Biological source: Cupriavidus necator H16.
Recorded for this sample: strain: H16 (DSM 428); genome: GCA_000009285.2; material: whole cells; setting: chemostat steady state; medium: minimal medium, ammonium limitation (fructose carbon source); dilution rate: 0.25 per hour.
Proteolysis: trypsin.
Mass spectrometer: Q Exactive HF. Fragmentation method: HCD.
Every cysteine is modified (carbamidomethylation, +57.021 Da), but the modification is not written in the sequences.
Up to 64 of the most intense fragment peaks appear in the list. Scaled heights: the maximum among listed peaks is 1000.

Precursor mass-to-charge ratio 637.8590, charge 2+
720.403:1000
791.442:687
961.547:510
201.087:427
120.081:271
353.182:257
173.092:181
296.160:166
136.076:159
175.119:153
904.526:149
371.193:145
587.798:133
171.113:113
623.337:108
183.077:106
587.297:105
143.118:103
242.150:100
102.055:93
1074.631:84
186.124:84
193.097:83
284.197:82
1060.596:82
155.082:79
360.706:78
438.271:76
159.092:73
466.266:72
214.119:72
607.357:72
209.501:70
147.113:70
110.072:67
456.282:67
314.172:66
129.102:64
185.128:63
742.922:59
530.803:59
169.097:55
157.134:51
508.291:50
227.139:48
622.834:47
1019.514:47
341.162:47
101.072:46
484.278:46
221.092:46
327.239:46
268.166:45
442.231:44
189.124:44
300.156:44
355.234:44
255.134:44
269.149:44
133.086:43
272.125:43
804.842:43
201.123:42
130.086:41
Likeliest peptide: EALGLAPSTLFR
Confidence: 99%
Mods: none; Molecular formula: C58H95N15O17; Monoisotopic mass: 1273.7030 Da; Precursor mass error: +0.3 ppm; Bond coverage: 6 of 11; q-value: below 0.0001; Protein match: Aconitate hydratase B (acnB, Q0K3Q9); Position in protein: 359-370; Precursor neutral mass: 1273.703 Da; Residues the ladder does not order: E1-A2, P7-F11
Explained peaks:
m/z 175.119: y1 +R
m/z 720.403: y6
m/z 360.706: y6^2
m/z 791.442: y7 +A
m/z 904.526: y8 +L
m/z 961.547: y9 +G
m/z 1074.631: y10 +L
m/z 201.087: b2 +EA
m/z 314.172: b3 +L
m/z 371.193: b4 +G
m/z 484.278: b5 +L
m/z 183.077: b2-18
m/z 296.160: b3-18
m/z 353.182: b4-18
m/z 466.266: b5-18
m/z 102.055: a1
m/z 173.092: a2
m/z 456.282: a5
m/z 143.118: int LG-28
m/z 157.134: int AL-28
m/z 169.097: int AP
m/z 171.113: int LG
m/z 185.128: int AL
m/z 242.150: int ALG
m/z 284.197: int LGL
m/z 355.234: int ALGL
m/z 120.081: Imm-F